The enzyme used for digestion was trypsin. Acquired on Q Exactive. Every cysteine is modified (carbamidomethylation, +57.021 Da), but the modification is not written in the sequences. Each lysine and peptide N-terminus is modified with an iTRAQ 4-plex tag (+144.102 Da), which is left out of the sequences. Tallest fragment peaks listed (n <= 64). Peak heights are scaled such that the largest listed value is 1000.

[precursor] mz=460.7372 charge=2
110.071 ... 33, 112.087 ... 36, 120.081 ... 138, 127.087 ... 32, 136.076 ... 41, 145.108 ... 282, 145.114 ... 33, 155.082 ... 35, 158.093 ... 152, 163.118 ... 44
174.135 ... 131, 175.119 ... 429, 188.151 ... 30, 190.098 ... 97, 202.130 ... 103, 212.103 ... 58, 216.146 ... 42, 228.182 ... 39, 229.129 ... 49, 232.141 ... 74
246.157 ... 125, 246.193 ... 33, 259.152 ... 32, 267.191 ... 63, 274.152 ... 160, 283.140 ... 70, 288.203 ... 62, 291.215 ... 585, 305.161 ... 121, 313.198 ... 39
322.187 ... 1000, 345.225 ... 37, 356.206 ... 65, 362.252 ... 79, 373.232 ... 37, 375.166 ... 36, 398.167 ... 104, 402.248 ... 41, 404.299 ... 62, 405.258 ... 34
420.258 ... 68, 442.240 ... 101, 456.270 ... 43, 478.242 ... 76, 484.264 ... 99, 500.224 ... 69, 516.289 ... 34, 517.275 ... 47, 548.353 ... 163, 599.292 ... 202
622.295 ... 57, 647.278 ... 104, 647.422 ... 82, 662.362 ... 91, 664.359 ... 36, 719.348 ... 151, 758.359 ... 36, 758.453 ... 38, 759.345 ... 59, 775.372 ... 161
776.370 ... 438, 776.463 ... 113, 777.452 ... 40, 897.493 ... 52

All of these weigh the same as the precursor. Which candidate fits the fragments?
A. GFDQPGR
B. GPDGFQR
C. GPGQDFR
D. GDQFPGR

C, which is GPGQDFR. b and y ions that find a matching peak: 5 for A, 4 for B, 9 for C and 4 for D.

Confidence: 99%
Annotation: 112.09 (imm R-NH3) | 120.08 (imm F) | 145.11 (cleaved tag) | 158.09 (y1-NH3) | 174.14 (a1) | 175.12 (y1) | 202.13 (b1) | 283.14 (y4^2) | 305.16 (y2-NH3) | 322.19 (y2) | 356.21 (b3) | 398.17 (internal PGQD) | 456.27 (a4) | 484.26 (b4) | 599.29 (b5) | 622.30 (y5) | 719.35 (y6)